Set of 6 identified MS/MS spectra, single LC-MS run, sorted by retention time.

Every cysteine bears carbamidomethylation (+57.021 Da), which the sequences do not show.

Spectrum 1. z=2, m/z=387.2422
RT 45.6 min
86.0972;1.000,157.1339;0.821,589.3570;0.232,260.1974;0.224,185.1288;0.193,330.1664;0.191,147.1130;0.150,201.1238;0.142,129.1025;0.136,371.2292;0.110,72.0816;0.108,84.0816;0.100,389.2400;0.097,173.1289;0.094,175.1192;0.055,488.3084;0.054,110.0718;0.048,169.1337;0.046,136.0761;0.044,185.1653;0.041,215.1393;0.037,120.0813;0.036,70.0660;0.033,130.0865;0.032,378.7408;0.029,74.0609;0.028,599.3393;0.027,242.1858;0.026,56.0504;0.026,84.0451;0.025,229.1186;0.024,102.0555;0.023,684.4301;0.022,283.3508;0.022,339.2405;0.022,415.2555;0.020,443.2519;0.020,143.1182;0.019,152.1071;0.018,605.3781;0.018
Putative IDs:
- ALTVELK (98%)
Monoisotopic mass: 772.4695 Da
Intensity explained: 88%
Cleavages seen: 5 of 6
Taxon: Dicentrarchus labrax
Peaks accounted for:
86.0972;1.000 [immonium L/I],157.1339;0.821 [a2],589.3570;0.232 [y5],260.1974;0.224 [y2],185.1288;0.193 [b2],330.1664;0.191 [int(TVE)],147.1130;0.150 [y1],201.1238;0.142 [int(TV)],129.1025;0.136 [y1-H2O],371.2292;0.110 [y3-H2O],72.0816;0.108 [immonium V],84.0816;0.100 [immonium K-NH3],389.2400;0.097 [y3],173.1289;0.094 [int(TV-CO)],175.1192;0.055 [?],488.3084;0.054 [y4],110.0718;0.048 [?],169.1337;0.046 [?],136.0761;0.044 [?],185.1653;0.041 [?],215.1393;0.037 [int(LT)],120.0813;0.036 [?],70.0660;0.033 [?],130.0865;0.032 [y1-NH3],378.7408;0.029 [?],74.0609;0.028 [immonium T],599.3393;0.027 [?],242.1858;0.026 [y2-H2O],56.0504;0.026 [?],84.0451;0.025 [immonium E-H2O],229.1186;0.024 [int(VE)],102.0555;0.023 [immonium E],684.4301;0.022 [y6-H2O],283.3508;0.022 [?],339.2405;0.022 [?],415.2555;0.020 [?],443.2519;0.020 [int(LTVE)],143.1182;0.019 [?],152.1071;0.018 [?],605.3781;0.018 [?]

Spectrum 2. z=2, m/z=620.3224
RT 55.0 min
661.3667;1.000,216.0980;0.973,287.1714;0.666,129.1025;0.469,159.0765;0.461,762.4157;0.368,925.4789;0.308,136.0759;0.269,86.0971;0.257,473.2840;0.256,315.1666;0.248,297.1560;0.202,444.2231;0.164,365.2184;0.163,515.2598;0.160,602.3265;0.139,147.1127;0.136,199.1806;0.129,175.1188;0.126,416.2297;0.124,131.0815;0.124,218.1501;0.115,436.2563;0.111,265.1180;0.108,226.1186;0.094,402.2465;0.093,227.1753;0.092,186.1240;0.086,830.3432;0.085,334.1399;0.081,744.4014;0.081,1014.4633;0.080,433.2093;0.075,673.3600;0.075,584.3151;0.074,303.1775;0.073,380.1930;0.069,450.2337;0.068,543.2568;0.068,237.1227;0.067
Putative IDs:
- TGGVYTPGAAFAK (99%)
Monoisotopic mass: 1238.6295 Da
Intensity explained: 75%
Cleavages seen: 9 of 12
Taxon: Dicentrarchus labrax
Peaks accounted for:
661.3667;1.000 [y7],216.0980;0.973 [b3],287.1714;0.666 [a4],129.1025;0.469 [y1-H2O],159.0765;0.461 [b2],762.4157;0.368 [y8],925.4789;0.308 [y9],136.0759;0.269 [immonium Y],86.0971;0.257 [?],473.2840;0.256 [?],315.1666;0.248 [b4],297.1560;0.202 [b4-H2O],444.2231;0.164 [int(PGAAF)],365.2184;0.163 [y3],515.2598;0.160 [int(PGAAFA)],602.3265;0.139 [?],147.1127;0.136 [y1],199.1806;0.129 [?],175.1188;0.126 [?],416.2297;0.124 [?],131.0815;0.124 [a2],218.1501;0.115 [y2],436.2563;0.111 [y4],265.1180;0.108 [int(YT)],226.1186;0.094 [int(PGA)],402.2465;0.093 [?],227.1753;0.092 [?],186.1240;0.086 [?],830.3432;0.085 [?],334.1399;0.081 [?],744.4014;0.081 [y8-H2O],1014.4633;0.080 [?],433.2093;0.075 [?],673.3600;0.075 [?],584.3151;0.074 [?],303.1775;0.073 [?],380.1930;0.069 [?],450.2337;0.068 [?],543.2568;0.068 [?],237.1227;0.067 [int(YT-CO)]

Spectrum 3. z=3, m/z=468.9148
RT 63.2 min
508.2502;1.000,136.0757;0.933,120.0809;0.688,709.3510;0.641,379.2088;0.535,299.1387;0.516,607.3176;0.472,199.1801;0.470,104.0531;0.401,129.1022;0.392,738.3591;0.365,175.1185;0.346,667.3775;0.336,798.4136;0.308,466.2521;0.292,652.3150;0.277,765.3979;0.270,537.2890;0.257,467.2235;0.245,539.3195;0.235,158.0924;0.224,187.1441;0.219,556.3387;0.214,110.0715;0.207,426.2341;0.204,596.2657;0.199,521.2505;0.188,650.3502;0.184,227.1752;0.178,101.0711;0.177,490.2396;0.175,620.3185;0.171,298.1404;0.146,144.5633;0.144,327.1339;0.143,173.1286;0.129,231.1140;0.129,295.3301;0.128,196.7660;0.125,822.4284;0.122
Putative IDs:
- KPAELQMVEFGR (99%)
Monoisotopic mass: 1403.7231 Da
Intensity explained: 48%
Cleavages seen: 7 of 11
Peaks accounted for:
508.2502;1.000 [y4],136.0757;0.933 [?],120.0809;0.688 [immonium F],709.3510;0.641 [?],379.2088;0.535 [y3],299.1387;0.516 [?],607.3176;0.472 [y5],199.1801;0.470 [?],104.0531;0.401 [immonium M],129.1022;0.392 [?],738.3591;0.365 [y6],175.1185;0.346 [y1],667.3775;0.336 [b6],798.4136;0.308 [b7],466.2521;0.292 [?],652.3150;0.277 [?],765.3979;0.270 [?],537.2890;0.257 [?],467.2235;0.245 [?],539.3195;0.235 [b5],158.0924;0.224 [y1-NH3],187.1441;0.219 [?],556.3387;0.214 [?],110.0715;0.207 [?],426.2341;0.204 [b4],596.2657;0.199 [?],521.2505;0.188 [?],650.3502;0.184 [b6-NH3],227.1752;0.178 [?],101.0711;0.177 [immonium Q],490.2396;0.175 [y4-H2O],620.3185;0.171 [?],298.1404;0.146 [int(PAE)],144.5633;0.144 [?],327.1339;0.143 [?],173.1286;0.129 [?],231.1140;0.129 [int(MV)],295.3301;0.128 [?],196.7660;0.125 [?],822.4284;0.122 [?]

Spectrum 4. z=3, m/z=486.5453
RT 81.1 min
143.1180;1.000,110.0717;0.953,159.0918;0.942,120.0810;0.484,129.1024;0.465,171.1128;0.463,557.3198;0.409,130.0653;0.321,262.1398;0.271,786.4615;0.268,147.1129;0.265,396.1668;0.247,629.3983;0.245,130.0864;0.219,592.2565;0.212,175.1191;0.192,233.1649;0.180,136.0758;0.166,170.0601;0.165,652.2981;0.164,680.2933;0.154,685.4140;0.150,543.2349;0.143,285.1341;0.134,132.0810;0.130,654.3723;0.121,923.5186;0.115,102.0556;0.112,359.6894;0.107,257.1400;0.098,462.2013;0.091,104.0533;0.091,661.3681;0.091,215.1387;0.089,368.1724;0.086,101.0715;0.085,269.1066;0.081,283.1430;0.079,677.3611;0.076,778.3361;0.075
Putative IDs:
- (-17.03)-QFHFHWGASDDK (99%)
Monoisotopic mass: 1456.6160 Da
Intensity explained: 52%
Cleavages seen: 7 of 11
Peaks accounted for:
143.1180;1.000 [?],110.0717;0.953 [immonium H],159.0918;0.942 [immonium W],120.0810;0.484 [immonium F],129.1024;0.465 [y1-H2O],171.1128;0.463 [?],557.3198;0.409 [?],130.0653;0.321 [?],262.1398;0.271 [y2],786.4615;0.268 [?],147.1129;0.265 [y1],396.1668;0.247 [b3],629.3983;0.245 [?],130.0864;0.219 [y1-NH3],592.2565;0.212 [y6],175.1191;0.192 [?],233.1649;0.180 [?],136.0758;0.166 [?],170.0601;0.165 [?],652.2981;0.164 [a5],680.2933;0.154 [b5],685.4140;0.150 [?],543.2349;0.143 [b4],285.1341;0.134 [int(FH)],132.0810;0.130 [?],654.3723;0.121 [?],923.5186;0.115 [?],102.0556;0.112 [?],359.6894;0.107 [?],257.1400;0.098 [int(FH-CO)],462.2013;0.091 [b7++],104.0533;0.091 [?],661.3681;0.091 [?],215.1387;0.089 [?],368.1724;0.086 [a3],101.0715;0.085 [immonium Q],269.1066;0.081 [?],283.1430;0.079 [?],677.3611;0.076 [?],778.3361;0.075 [y7]

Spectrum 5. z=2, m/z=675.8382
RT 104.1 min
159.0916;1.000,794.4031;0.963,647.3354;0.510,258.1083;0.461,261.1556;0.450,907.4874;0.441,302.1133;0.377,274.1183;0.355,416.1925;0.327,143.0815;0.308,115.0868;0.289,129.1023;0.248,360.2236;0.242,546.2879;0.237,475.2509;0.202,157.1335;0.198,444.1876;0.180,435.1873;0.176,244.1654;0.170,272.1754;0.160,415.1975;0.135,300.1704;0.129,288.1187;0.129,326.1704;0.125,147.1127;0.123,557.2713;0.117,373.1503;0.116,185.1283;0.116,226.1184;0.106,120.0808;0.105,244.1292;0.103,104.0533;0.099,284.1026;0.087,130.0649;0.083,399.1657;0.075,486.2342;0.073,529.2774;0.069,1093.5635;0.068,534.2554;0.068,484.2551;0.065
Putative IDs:
- AADWLFTADVNK (99%)
Monoisotopic mass: 1349.6616 Da
Intensity explained: 87%
Cleavages seen: 10 of 11
Taxon: Dicentrarchus labrax
Peaks accounted for:
159.0916;1.000 [immonium W],794.4031;0.963 [y7],647.3354;0.510 [y6],258.1083;0.461 [b3],261.1556;0.450 [y2],907.4874;0.441 [y8],302.1133;0.377 [int(DW)],274.1183;0.355 [int(DW-CO)],416.1925;0.327 [a4],143.0815;0.308 [b2],115.0868;0.289 [a2],129.1023;0.248 [y1-H2O],360.2236;0.242 [y3],546.2879;0.237 [y5],475.2509;0.202 [y4],157.1335;0.198 [?],444.1876;0.180 [b4],435.1873;0.176 [int(FTAD)],244.1654;0.170 [?],272.1754;0.160 [int(WL-CO)],415.1975;0.135 [int(DWL)],300.1704;0.129 [int(WL)],288.1187;0.129 [int(TAD)],326.1704;0.125 [?],147.1127;0.123 [y1],557.2713;0.117 [b5],373.1503;0.116 [int(ADW)],185.1283;0.116 [?],226.1184;0.106 [?],120.0808;0.105 [immonium F],244.1292;0.103 [y2-NH3],104.0533;0.099 [?],284.1026;0.087 [?],130.0649;0.083 [?],399.1657;0.075 [?],486.2342;0.073 [int(ADWL)],529.2774;0.069 [a5],1093.5635;0.068 [y9],534.2554;0.068 [?],484.2551;0.065 [?]

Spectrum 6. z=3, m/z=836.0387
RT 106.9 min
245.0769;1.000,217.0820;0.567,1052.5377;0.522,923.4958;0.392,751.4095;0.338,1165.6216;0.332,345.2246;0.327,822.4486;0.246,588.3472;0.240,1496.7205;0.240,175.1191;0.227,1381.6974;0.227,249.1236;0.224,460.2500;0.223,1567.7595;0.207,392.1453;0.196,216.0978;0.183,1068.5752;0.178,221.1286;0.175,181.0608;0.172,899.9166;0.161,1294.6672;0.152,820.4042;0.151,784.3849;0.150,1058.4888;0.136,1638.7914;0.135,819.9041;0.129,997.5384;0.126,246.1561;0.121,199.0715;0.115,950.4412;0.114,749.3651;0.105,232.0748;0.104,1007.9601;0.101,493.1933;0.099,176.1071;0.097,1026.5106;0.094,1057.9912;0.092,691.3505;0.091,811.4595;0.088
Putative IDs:
- DEFTNTCAADSEIETAYKDVAR (99%)
Monoisotopic mass: 2505.0966 Da
Intensity explained: 87%
Cleavages seen: 20 of 21
Taxon: Dicentrarchus labrax
Peaks accounted for:
245.0769;1.000 [b2],217.0820;0.567 [a2],1052.5377;0.522 [y9],923.4958;0.392 [y8],751.4095;0.338 [y6],1165.6216;0.332 [y10],345.2246;0.327 [y3],822.4486;0.246 [y7],588.3472;0.240 [y5],1496.7205;0.240 [y13],175.1191;0.227 [y1],1381.6974;0.227 [y12],249.1236;0.224 [int(FT)],460.2500;0.223 [y4],1567.7595;0.207 [y14],392.1453;0.196 [b3],216.0978;0.183 [int(TN)],1068.5752;0.178 [?],221.1286;0.175 [int(FT-CO)],181.0608;0.172 [?],899.9166;0.161 [y16++],1294.6672;0.152 [y11],820.4042;0.151 [y15++ iso1],784.3849;0.150 [y14++],1058.4888;0.136 [y19++ iso1],1638.7914;0.135 [y15],819.9041;0.129 [y15++],997.5384;0.126 [?],246.1561;0.121 [y2],199.0715;0.115 [?],950.4412;0.114 [y17++],749.3651;0.105 [?],232.0748;0.104 [int(CA)],1007.9601;0.101 [?],493.1933;0.099 [b4],176.1071;0.097 [?],1026.5106;0.094 [?],1057.9912;0.092 [y19++],691.3505;0.091 [y12++],811.4595;0.088 [?]

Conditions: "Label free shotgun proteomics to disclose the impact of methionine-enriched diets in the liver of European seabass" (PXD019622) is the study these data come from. Taxonomy: Dicentrarchus labrax. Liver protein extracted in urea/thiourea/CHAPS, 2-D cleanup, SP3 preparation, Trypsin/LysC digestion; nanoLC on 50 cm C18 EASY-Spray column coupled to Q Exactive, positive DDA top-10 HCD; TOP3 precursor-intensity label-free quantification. Conditions of this sample: material: liver; time: 85 days of feeding. The sample was digested using trypsin. These spectra were measured on Q Exactive.